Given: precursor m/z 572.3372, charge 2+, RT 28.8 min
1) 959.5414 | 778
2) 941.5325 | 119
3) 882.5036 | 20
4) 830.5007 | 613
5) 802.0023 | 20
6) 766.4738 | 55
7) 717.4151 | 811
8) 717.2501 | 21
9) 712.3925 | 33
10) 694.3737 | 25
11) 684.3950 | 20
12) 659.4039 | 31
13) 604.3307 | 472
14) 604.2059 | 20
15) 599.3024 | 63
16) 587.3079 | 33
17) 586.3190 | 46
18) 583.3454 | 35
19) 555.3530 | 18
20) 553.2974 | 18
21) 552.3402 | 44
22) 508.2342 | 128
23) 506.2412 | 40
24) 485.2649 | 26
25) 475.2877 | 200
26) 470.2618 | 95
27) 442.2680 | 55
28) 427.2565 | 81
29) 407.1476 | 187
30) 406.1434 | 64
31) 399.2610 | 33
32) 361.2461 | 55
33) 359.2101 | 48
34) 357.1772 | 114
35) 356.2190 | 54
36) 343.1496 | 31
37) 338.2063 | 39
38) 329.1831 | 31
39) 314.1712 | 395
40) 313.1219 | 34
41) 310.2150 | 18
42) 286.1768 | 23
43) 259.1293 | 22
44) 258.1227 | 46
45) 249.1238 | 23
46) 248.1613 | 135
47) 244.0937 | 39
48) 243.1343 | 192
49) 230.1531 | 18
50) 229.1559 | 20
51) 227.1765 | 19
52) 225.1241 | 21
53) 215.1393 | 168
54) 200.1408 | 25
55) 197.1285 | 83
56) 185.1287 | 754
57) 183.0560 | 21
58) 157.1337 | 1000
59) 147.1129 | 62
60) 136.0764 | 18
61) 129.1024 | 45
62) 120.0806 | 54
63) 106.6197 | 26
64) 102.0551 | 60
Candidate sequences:
1) ALEIIENITK (confidence 99%)
Mods: none | Formula: C51H90N12O17 | Calculated monoisotopic mass: 1142.6547 Da | Error: +4.5 ppm | Matched intensity: 84% | Cleavages seen: 8 of 9 | Precursor neutral mass: 1142.660 Da | Residues the ladder does not order: A1-L2
Explained peaks:
147.1129,y(1)
248.1613,y(2)
361.2461,y(3)
475.2877,y(4)
604.3307,y(5)
717.4151,y(6)
359.2101,y(6)^2+
830.5007,y(7)
959.5414,y(8)
185.1287,b(2)
314.1712,b(3)
427.2565,b(4)
129.1024,y(1)-18
230.1531,y(2)-18
586.3190,y(5)-18
587.3079,y(5)-17
941.5325,y(8)-18
157.1337,a(2)
286.1768,a(3)
399.2610,a(4)
197.1285,internal-IT-18
215.1393,internal-IT
225.1241,internal-LE-18
227.1765,internal-II
243.1343,internal-LE
244.0937,internal-EN
329.1831,internal-NIT
338.2063,internal-LEI-18
356.2190,internal-LEI
357.1772,internal-IEN
470.2618,internal-IIEN
485.2649,internal-EIIE
102.0551,imm E

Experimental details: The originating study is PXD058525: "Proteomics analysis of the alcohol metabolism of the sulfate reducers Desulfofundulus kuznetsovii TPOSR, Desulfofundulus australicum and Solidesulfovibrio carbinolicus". Recorded for this sample: organism: Desulfofundulus kuznetsovii; strain: TPOSR; material: cells; genotype: wild type; treatment: electron donor: lactate (control); dose: 20 mM; time: mid-exponential phase; setting: 55 °C. The peptides come from proteins digested with trypsin. These are HCD spectra acquired on Orbitrap Exploris 480.